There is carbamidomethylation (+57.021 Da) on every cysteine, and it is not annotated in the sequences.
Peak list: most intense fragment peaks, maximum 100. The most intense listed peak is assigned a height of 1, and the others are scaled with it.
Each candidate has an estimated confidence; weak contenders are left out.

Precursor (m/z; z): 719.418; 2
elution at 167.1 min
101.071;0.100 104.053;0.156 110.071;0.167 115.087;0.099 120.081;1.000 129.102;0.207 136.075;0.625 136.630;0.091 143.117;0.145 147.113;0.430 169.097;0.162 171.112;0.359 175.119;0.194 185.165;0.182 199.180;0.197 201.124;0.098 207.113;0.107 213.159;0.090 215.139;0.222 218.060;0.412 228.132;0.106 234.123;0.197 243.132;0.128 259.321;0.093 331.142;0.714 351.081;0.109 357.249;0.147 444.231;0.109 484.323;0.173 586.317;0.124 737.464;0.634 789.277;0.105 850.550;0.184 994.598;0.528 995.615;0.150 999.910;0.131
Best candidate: CGLLGSLGPVPVLR
Chance of being right: 99%
Mods: only the fixed ones
Chemical formula: C64H112N18O17S
Theoretical neutral mass: 1436.8174 Da
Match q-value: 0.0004
From protein: Tripartite motif-containing protein 14 (TRIM14, Q14142)
Measured neutral mass: 1436.821 Da
Assignments:
175.12,y1 +R
484.32,y4 +PVL
737.46,y7 +GPV
850.55,y8 +L
994.60,y10 +GS
218.06,b2 +CG
331.14,b3 +L
444.23,b4 +L

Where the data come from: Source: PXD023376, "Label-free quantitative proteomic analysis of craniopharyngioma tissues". Material from Homo sapiens was analysed. Peptides were generated by digestion with trypsin. Acquisition: HCD on Q Exactive Plus.